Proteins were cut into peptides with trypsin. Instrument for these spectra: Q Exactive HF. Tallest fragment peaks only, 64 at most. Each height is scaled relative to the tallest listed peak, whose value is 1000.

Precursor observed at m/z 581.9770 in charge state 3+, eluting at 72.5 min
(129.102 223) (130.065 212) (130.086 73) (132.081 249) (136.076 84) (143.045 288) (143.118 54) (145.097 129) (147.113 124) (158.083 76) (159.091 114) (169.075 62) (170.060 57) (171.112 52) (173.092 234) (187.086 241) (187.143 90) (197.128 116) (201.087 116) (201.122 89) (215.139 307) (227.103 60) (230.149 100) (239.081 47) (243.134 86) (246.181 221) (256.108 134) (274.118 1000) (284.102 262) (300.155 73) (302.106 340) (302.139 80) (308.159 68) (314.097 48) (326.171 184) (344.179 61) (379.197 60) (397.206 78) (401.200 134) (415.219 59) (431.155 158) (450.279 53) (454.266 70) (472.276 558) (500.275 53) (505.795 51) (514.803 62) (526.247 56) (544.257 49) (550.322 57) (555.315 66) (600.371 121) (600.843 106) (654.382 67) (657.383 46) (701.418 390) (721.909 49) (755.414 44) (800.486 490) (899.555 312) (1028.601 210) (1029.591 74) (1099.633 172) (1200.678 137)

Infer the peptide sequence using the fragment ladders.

The precursor at m/z 581.9770, charge 3+, has a neutral mass of 1742.909 Da.

y series (read from the C-terminus; start 19.018, water plus a proton):
y1 147.113: +128.095 = K
y2 246.181: +99.068 = V
y4 472.276: +226.095 = a gap, perhaps E + P
y5 600.371: +128.095 = K
y6 701.418: +101.047 = T
y7 800.486: +99.068 = V
y8 899.555: +99.069 = V
y9 1028.601: +129.046 = E
y10 1099.633: +71.032 = A
y11 1200.678: +101.045 = T
MH+ - last y ion: 543.24 = a gap, not read here

Sequence with mass gaps: (543.24 Da)TAEVVTK(226.095 Da)VK.

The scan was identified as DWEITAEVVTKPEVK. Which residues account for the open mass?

543.24 = DWEI (calculated 543.233)
226.095 = PE (calculated 226.095)
The peptide's calculated mass is 1742.909 Da.

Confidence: firm
Annotated peaks:
129.102 y(1)-H2O
130.086 y(1)-NH3
145.097 internal-TA-CO
147.113 y(1)
159.091 imm. W
173.092 internal-TA
187.143 internal-IT-CO
197.128 internal-IT-H2O
201.087 internal-AE
201.122 internal-VT
215.139 internal-IT
227.103 internal-PE
230.149 internal-TK
243.134 internal-EI
246.181 y(2)
274.118 a(2)
284.102 b(2)-H2O
300.155 internal-AEV
308.159 internal-PEV-H2O
326.171 internal-PEV
344.179 internal-EIT
401.200 internal-TAEV
415.219 internal-EITA
431.155 b(3)
450.279 y(8) 2+
454.266 y(4)-H2O
472.276 y(4)
505.795 y(9)-H2O 2+
514.803 y(9) 2+
550.322 y(10) 2+
600.371 y(5)
600.843 y(11) 2+
657.383 y(12) 2+
701.418 y(6)
721.909 y(13) 2+
800.486 y(7)
899.555 y(8)
1028.601 y(9)
1099.633 y(10)
1200.678 y(11)